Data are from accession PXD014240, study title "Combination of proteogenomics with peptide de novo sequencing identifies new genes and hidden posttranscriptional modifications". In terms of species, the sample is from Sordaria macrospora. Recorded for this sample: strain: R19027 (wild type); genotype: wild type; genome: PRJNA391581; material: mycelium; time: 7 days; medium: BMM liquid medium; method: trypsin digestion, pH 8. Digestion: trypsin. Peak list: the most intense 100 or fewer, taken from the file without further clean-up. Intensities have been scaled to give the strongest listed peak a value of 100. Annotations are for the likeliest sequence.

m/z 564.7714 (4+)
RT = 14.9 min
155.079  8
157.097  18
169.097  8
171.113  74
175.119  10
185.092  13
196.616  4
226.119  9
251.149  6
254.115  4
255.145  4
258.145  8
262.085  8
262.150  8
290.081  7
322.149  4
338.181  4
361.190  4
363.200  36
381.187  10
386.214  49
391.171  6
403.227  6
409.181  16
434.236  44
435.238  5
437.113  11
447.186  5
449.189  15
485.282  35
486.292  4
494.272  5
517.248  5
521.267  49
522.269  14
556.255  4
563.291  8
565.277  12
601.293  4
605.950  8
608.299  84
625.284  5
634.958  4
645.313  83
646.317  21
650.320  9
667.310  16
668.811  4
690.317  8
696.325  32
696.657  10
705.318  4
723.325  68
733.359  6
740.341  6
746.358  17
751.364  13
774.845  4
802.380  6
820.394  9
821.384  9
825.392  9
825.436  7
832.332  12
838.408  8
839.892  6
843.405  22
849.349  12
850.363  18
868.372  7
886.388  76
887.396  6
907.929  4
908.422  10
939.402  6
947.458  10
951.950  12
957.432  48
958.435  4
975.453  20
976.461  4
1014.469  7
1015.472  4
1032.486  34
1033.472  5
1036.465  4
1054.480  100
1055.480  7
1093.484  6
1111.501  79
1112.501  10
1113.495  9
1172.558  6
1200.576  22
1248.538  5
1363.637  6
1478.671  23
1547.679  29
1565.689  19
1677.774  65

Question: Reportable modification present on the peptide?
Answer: Nope.

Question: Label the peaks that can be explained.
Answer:
m/z 175.119: y1 +R
m/z 262.150: y2 +S
m/z 363.200: y3 +T
m/z 434.236: y4 +A
m/z 521.267: y5 +S
m/z 608.299: y6 +S
m/z 723.325: y7 +D
m/z 886.388: y8 +Y
m/z 957.432: y9 +A
m/z 1054.480: y10 +P
m/z 1111.501: y11 +G
m/z 556.255: y11^2
m/z 1677.774: y16
m/z 907.929: y17^2 +H
m/z 171.113: b2 +AV
m/z 258.145: b3 +S
m/z 650.320: b13^2
m/z 705.318: y7-H2O
m/z 868.372: y8-H2O
m/z 939.402: y9-H2O
m/z 1036.465: y10-H2O
m/z 1093.484: y11-H2O
m/z 1547.679: y15-NH3
m/z 1032.486: b21-H2O^2
m/z 157.097: internal SP-CO
m/z 169.097: internal PA
m/z 185.092: internal SP
m/z 226.119: internal GPA
m/z 251.149: internal HL
m/z 322.149: internal PSH
m/z 338.181: internal SHL
m/z 409.181: internal SPSH
m/z 435.238: internal PSHL
m/z 447.186: internal PAYD
m/z 563.291: internal PSHLQ
m/z 522.269: y5 isotope
m/z 887.396: y8 isotope
m/z 958.435: y9 isotope
m/z 1055.480: y10 isotope
m/z 1112.501: y11 isotope
m/z 1113.495: y11 2nd isotope

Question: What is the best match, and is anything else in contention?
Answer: AVSPSHLQTSHGPAYDSSATSR (99%)

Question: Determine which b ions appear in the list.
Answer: b2, b3 and b13.